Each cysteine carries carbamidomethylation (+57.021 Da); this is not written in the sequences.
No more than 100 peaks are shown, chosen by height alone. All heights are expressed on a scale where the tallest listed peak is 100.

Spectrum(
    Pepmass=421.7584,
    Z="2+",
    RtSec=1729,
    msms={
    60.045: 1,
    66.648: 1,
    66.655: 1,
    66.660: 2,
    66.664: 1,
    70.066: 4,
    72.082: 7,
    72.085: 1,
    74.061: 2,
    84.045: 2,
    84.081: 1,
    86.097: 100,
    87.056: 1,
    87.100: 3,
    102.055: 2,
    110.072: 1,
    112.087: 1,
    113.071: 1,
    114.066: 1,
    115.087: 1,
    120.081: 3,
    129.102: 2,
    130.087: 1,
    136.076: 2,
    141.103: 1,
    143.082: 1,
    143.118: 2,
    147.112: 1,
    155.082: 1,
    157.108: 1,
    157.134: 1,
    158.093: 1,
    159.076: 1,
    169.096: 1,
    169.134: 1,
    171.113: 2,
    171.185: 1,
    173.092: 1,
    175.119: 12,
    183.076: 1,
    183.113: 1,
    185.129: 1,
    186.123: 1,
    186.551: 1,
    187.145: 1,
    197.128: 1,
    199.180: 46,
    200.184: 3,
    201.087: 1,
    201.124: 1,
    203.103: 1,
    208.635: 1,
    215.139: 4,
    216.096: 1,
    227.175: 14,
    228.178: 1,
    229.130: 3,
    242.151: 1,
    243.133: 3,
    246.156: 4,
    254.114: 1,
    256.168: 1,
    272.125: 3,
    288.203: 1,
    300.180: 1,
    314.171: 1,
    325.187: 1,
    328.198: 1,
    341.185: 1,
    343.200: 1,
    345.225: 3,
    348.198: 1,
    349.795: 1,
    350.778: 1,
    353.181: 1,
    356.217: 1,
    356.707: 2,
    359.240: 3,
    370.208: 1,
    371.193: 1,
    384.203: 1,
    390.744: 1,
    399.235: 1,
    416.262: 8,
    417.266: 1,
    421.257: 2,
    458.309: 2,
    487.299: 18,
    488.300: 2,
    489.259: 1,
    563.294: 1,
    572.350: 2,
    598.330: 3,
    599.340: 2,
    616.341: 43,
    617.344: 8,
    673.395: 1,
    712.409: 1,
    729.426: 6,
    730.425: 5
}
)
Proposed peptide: LLEAAVAR
Certainty: 99%
Next best: nothing close
PTMs: none
Calculated mass: 841.5022 Da
Precursor error: +0.1 ppm
Explained intensity: 86%
Bonds covered: 7 of 7
Taxon: Myxococcus xanthus
Interpreted peaks:
86.097	L/I immonium
199.180	a2
616.341	y6
487.299	y5
227.175	b2
175.119	y1
617.344	y6+i
416.262	y4
72.082	V immonium
729.426	y7
730.425	y7+i
246.156	y2
215.139	internal LE-CO
243.133	internal LE
200.184	a2+i
345.225	y3
598.330	y6-H2O
272.125	internal EAA
87.100	L/I immonium+i
229.130	y2-NH3
488.300	y5+i
356.707	y7-NH3^2
171.113	internal AV
102.055	E immonium
143.118	internal AV-CO
84.045	E-H2O immonium
328.198	y3-NH3
356.217	b3
201.087	internal EA
158.093	y1-NH3
371.193	internal EAAV
314.171	internal LEA
242.151	internal AAV
417.266	y4+i
112.087	R-NH3 immonium
228.178	b2+i
183.076	internal EA-H2O
115.087	internal AA-CO
208.635	y4^2
399.235	y4-NH3
173.092	internal EA-CO
254.114	internal EAA-H2O
157.108	y1-H2O
143.082	internal AA

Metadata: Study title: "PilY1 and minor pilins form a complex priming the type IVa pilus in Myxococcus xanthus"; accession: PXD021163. The analysed material came from Myxococcus xanthus DK 1622. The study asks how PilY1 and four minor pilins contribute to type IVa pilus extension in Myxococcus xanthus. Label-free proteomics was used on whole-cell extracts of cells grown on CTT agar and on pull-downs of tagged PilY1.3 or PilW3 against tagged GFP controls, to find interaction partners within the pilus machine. Sample details: strain: DK1622 derivative. Peptides were generated by digestion with trypsin. Tandem mass spectra were obtained on Q Exactive.